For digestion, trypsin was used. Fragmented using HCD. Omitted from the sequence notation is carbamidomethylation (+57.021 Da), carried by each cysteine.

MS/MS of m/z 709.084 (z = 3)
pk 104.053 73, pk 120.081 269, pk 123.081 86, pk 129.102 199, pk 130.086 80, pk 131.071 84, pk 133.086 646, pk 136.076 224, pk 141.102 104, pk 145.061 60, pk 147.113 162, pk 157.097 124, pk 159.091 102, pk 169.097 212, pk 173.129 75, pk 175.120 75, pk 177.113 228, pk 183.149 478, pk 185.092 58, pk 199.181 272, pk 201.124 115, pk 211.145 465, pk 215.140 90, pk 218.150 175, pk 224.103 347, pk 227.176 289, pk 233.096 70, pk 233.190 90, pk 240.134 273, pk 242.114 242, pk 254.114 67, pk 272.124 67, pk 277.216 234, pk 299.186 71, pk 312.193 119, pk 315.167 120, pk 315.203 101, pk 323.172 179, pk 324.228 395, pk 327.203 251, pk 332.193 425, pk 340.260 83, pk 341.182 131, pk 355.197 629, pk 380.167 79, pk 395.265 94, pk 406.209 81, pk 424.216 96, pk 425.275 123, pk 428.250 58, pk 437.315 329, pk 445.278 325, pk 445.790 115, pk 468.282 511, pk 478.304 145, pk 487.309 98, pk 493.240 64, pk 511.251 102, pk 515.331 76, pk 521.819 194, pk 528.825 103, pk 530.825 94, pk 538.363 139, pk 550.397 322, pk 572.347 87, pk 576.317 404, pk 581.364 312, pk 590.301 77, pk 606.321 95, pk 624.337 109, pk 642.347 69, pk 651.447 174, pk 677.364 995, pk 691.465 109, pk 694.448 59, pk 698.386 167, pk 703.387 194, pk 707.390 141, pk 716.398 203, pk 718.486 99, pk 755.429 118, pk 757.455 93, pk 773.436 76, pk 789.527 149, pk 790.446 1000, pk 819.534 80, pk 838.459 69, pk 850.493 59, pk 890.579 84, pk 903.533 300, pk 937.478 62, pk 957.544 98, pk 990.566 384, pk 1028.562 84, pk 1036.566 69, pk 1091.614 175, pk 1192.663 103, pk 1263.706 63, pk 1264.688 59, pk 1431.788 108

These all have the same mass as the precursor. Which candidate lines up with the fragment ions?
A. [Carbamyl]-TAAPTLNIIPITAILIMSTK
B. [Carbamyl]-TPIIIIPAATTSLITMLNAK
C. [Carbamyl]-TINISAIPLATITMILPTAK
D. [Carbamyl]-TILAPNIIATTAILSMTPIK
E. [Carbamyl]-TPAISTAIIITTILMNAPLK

[Carbamyl]-TPIIIIPAATTSLITMLNAK (B). b and y ions that find a matching peak: 2 for A, 20 for B, 3 for C, 2 for D and 4 for E.

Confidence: secure
Ions assigned:
ion	m/z
imm. M	104.053
y1-18	129.102
y1-17	130.086
int. PA-28	141.102
b1	145.061
y1	147.113
int. PA	169.097
int. PI-28	183.149
int. II-28	199.181
y2-17	201.124
int. PI	211.145
int. IT	215.140
y2	218.150
b2-18	224.103
int. II	227.176
int. TM	233.096
int. PAA	240.134
b2	242.114
y3-17	315.167
int. PII	324.228
a3	327.203
y3	332.193
int. III	340.260
int. PAAT	341.182
b3	355.197
int. IIPA	395.265
y4-17	428.250
int. PIII	437.315
y4	445.278
b4	468.282
int. PIIII	550.397
y5	576.317
b5	581.364
y6	677.364
b6	694.448
y14-18^2	707.390
y14^2	716.398
y7	790.446
y8	903.533
y9	990.566
y10	1091.614
y11	1192.663
y12	1263.706
y14	1431.788